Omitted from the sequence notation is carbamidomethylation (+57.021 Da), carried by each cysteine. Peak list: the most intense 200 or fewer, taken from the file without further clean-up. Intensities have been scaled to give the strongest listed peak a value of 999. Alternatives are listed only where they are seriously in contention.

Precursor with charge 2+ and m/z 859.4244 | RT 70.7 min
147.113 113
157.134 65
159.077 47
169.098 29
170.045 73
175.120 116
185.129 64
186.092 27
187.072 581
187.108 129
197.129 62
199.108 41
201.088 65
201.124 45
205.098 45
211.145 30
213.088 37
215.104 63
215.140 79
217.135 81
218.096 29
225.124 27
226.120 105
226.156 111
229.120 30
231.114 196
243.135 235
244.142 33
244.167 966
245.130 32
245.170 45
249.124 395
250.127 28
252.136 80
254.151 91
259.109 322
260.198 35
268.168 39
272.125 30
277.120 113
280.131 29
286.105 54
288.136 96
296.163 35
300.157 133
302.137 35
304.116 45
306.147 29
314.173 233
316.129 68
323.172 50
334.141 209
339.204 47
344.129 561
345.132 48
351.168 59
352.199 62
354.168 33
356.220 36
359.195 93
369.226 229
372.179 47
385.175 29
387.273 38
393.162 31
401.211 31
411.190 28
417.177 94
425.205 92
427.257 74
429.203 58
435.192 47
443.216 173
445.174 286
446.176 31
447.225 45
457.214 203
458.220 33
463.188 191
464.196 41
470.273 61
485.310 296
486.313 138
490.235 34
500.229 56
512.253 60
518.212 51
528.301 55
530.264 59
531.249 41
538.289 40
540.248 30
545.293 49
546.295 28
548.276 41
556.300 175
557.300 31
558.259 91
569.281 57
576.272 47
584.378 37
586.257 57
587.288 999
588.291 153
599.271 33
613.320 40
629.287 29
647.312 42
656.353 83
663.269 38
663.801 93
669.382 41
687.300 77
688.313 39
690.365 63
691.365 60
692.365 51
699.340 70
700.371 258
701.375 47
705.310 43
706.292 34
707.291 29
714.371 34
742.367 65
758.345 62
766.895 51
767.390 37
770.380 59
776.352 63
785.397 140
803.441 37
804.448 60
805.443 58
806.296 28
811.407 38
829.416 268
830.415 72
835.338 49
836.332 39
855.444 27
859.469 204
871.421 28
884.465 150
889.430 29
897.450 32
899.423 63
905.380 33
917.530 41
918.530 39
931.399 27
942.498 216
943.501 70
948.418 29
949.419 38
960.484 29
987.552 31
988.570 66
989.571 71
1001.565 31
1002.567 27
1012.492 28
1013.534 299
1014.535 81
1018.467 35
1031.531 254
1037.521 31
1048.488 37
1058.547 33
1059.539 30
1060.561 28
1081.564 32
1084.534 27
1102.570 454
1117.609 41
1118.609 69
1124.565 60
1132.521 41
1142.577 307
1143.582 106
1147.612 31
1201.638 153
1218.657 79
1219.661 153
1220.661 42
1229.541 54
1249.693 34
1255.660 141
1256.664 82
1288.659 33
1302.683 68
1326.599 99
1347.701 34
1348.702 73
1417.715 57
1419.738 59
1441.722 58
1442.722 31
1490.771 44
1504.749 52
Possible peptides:
1. EFGEIEAIELPMDPK [99%]
Modified residues: none
Formula: C77H120N16O26S
Calculated mass: 1716.8280 Da
Intensity explained: 55%
Source protein: Heterogeneous nuclear ribonucleoprotein A/B (HNRNPAB, A0A6J2E361)
Protein's organism: Zalophus californianus
Precursor neutral mass: 1716.834 Da
Order not fixed by the main ion series: E1-F2
Interpreted peaks: 587.288 (y5), 244.167 (y2), 187.072 (internal GE), 344.129 (internal PMD), 249.124 (a2), 259.109 (b2-H2O), 1142.577 (y10), 1013.534 (y9), 445.174 (b4-H2O), 829.416 (y7), 700.371 (y6), 243.135 (internal EI), 314.173 (internal IEA), 942.498 (y8), 334.141 (b3), 457.214 (internal LPMD), 463.188 (b4), 443.216 (internal EIEA), 588.291 (y5 iso1), 1255.660 (y11), 300.157 (internal GEI), 147.113 (y1), 277.120 (b2), 226.156 (y2-H2O), 1143.582 (y10 iso1), 359.195 (y3), 558.259 (b5-H2O), 1256.664 (y11 iso1), 1014.535 (y9 iso1), 215.140 (internal EI-CO), 687.300 (b6-H2O), 427.257 (internal IEAI), 830.415 (y7 iso1), 943.501 (y8 iso1), 316.129 (b3-H2O), 157.134 (internal AI-CO), 201.088 (internal EA), 185.129 (internal AI), 776.352 (b7), 758.345 (b7-H2O), 1124.565 (y10-H2O), 429.203 (internal GEIE), 1441.722 (y13), 569.281 (y5-H2O), 345.132 (internal PMD iso1), 576.272 (b5), 159.077 (internal GE-CO), 435.192 (a4), 701.375 (y6 iso1), 372.179 (internal EIE), 245.170 (y2 iso1), 447.225 (internal FGEI), 205.098 (internal FG), 705.310 (b6), 548.276 (a5), 811.407 (y7-H2O), 213.088 (internal DP), 356.220 (internal IEL), 296.163 (internal IEA-H2O), 1018.467 (b9), 490.235 (y4), 458.220 (internal LPMD iso1), 354.168 (internal EIE-H2O), 1442.722 (y13 iso1), 446.176 (b4-H2O iso1), 211.145 (internal LP), 889.430 (b8), 306.147 (a3), 871.421 (b8-H2O), 250.127 (a2 iso1), 225.124 (internal EI-H2O)
Probable second peptide in the scan: DVSDTVAFVEWTPPR (2+, m/z 859.92): 175.120 (y1), 215.104 (b2), 302.137 (b3), 369.226 (y3), 470.273 (y4), 518.212 (b5), 656.353 (y5), 688.313 (b7), 785.397 (y6), 884.465 (y7), 1031.531 (y8), 1102.570 (y9), 1201.638 (y10), 1302.683 (y11), 1417.715 (y12), 1504.749 (y13)

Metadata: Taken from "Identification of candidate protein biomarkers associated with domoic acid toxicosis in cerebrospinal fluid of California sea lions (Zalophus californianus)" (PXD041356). The sample was sourced from Zalophus californianus. Recorded for this sample: material: cerebrospinal fluid; setting: stranded animals in rehabilitation, collected post-mortem. The peptides come from proteins digested with trypsin. Instrument | Orbitrap Fusion Lumos.